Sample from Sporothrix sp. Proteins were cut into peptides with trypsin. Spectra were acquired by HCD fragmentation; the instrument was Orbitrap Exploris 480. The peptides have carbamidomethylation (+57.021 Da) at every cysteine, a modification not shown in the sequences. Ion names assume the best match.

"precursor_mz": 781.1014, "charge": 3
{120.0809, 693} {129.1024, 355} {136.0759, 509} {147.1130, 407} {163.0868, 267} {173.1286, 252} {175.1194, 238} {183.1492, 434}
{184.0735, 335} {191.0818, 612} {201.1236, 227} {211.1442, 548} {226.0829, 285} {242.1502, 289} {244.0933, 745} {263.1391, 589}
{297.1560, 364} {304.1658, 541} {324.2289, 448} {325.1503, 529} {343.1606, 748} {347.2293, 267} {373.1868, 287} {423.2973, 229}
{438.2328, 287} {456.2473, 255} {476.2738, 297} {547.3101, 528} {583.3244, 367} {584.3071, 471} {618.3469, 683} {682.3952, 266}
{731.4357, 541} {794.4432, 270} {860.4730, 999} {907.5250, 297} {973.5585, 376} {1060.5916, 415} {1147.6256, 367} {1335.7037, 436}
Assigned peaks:
- y1, 147.11
- y3, 347.23
- y4, 476.27
- y5, 547.31
- y6, 618.35
- y7, 731.44
- y8, 860.47
- y9, 973.56
- y10, 1060.59
- y11, 1147.63
- y13, 1335.70
- b2, 244.09
- b3, 343.16
- b4, 456.25
- b5, 584.31
- b7, 794.44
- b8, 907.53
- y1-H2O, 129.10
- b2-H2O, 226.08
- b3-H2O, 325.15
- b4-H2O, 438.23
- internal-SI-CO, 173.13
- internal-PL-CO, 183.15
- internal-SI, 201.12
- internal-PL, 211.14
- internal-LQ, 242.15
- internal-PLL, 324.23
- internal-PLLV, 423.30
Matches:
#1 ENVLQPLLVSTSSIELAAETVK (99%)
Formula: C103H177N25O36
Theoretical neutral mass: 2340.2788 Da
Measured neutral mass: 2340.282 Da